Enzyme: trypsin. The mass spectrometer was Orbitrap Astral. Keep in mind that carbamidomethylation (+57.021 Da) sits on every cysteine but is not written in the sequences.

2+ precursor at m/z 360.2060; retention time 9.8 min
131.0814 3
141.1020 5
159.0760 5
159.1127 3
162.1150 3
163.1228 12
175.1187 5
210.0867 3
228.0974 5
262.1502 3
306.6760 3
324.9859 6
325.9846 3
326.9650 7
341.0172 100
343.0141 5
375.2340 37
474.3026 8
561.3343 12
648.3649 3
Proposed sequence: ASSVISR (confident, 99%)
Chemical formula: C29H54N10O11 | Backbone bonds with an ion: 6 of 6 | Stretches of unproven order: none
Labelled peaks: 131.0814: a(2), 159.0760: b(2), 175.1187: y(1), 228.0974: b(3)-H2O, 262.1502: y(2), 375.2340: y(3), 474.3026: y(4), 561.3343: y(5), 648.3649: y(6)